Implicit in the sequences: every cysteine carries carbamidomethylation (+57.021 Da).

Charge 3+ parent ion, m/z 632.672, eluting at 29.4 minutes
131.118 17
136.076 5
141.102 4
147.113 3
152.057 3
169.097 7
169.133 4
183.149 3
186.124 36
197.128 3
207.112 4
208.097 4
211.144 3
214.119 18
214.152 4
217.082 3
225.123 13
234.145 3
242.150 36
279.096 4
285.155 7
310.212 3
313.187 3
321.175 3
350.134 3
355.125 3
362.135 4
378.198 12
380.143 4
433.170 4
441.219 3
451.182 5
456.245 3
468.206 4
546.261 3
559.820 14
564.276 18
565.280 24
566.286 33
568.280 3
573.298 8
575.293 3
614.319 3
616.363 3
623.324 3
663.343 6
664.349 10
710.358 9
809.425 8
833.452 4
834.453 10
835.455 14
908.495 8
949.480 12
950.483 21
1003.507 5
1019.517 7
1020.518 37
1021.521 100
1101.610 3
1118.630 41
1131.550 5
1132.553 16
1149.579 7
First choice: NVAYDTLPIVVHGNGPTK at M+1
Certainty: fairly high, 90%
Alternatives: nothing close
Chemical formula: C85H135N23O26 | Monoisotopic mass: 1893.9949 Da | Explained intensity: 27% | Species: Homo sapiens
Assigned peaks: 136.076 = imm Y, 147.113 = y1+, 186.124 = a2+, 214.119 = b2+, 285.155 = b3+, 310.212 = int. PIV, 350.134 = int. AYD, 362.135 = int. YDT-H2O, 380.143 = int. YDT, 451.182 = int. AYDT, 559.820 = y11++, 573.298 = y6+, 616.363 = y12++, 710.358 = y7+, 809.425 = y8+, 908.495 = y9+, 1101.610 = y11-NH3+, 1118.630 = y11+

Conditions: The sample under study is from Homo sapiens. Sample conditions: run type: fraction series; strain: Hep3B; material: cells; health: hepatocellular carcinoma; method: Q Exactive, data-dependent LC-MS/MS; fraction: fraction 8. The data were collected using HCD fragmentation.